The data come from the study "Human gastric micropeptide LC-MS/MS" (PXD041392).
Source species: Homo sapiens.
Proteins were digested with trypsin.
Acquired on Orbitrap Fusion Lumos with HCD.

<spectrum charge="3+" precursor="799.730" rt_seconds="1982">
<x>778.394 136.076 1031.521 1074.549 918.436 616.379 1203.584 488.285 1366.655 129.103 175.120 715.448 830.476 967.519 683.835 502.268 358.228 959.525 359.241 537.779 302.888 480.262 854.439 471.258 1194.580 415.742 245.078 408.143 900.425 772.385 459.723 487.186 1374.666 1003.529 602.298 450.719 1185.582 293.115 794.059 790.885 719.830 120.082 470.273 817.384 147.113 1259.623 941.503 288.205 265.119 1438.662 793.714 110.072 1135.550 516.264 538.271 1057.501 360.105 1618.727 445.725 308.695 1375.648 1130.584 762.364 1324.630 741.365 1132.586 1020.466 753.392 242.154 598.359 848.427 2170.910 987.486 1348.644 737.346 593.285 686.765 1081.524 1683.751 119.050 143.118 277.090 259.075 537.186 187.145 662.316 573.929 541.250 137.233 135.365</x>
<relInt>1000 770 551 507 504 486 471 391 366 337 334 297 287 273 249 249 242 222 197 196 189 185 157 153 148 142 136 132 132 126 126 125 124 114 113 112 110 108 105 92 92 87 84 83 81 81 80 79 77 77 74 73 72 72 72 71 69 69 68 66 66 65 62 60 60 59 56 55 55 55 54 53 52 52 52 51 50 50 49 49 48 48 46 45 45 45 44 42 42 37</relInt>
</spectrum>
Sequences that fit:
1) LGLM(+15.99)RDDTIYEDEDVKEAIR	high, 99%
Theoretical neutral mass: 2396.1530 Da | Intensity explained: 80% | Bonds covered: 14 of 19 | Protein match: Cytochrome b-c1 complex subunit 7 (UQCRB, P14927) | Protein positions: 30-49 | Measured neutral mass: 2396.168 Da
Assigned peaks:
m/z 778.394: precursor-CH4SO+++
m/z 136.076: Y immonium
m/z 1031.521: b9
m/z 1074.549: y9
m/z 918.436: b8
m/z 616.379: y5
m/z 1203.584: y10
m/z 488.285: y4
m/z 1366.655: y11
m/z 175.120: y1
m/z 715.448: y6
m/z 830.476: y7
m/z 967.519: b9-CH4SO
m/z 683.835: y11++
m/z 358.228: y6++
m/z 959.525: y8
m/z 359.241: y3
m/z 537.779: y9++
m/z 480.262: y8++
m/z 854.439: b8-CH4SO
m/z 471.258: y4-NH3
m/z 1194.580: b10
m/z 415.742: y7++
m/z 245.078: internal ED
m/z 408.143: internal YED
m/z 900.425: b8-H2O
m/z 459.723: b8++
m/z 1374.666: b12-CH4SO
m/z 1003.529: a9
m/z 602.298: y10++
m/z 450.719: b8-H2O++
m/z 1185.582: y10-H2O
m/z 293.115: internal YE
m/z 794.059: precursor-NH3+++
m/z 790.885: y13++
m/z 719.830: b12++
m/z 470.273: y4-H2O
m/z 817.384: b7
m/z 1259.623: b11-CH4SO
m/z 941.503: y8-H2O
m/z 288.205: y2
m/z 265.119: internal YE-CO
m/z 1438.662: b12
m/z 793.714: precursor-H2O+++
m/z 516.264: b9++
m/z 1057.501: y17++
m/z 360.105: internal DED
m/z 1618.727: b14-CH4SO
m/z 308.695: y5++
m/z 1130.584: b10-CH4SO
m/z 753.392: b7-CH4SO
m/z 1348.644: y11-H2O
m/z 593.285: y10-H2O++
m/z 143.118: a2
m/z 537.186: internal YEDE
m/z 662.316: b11++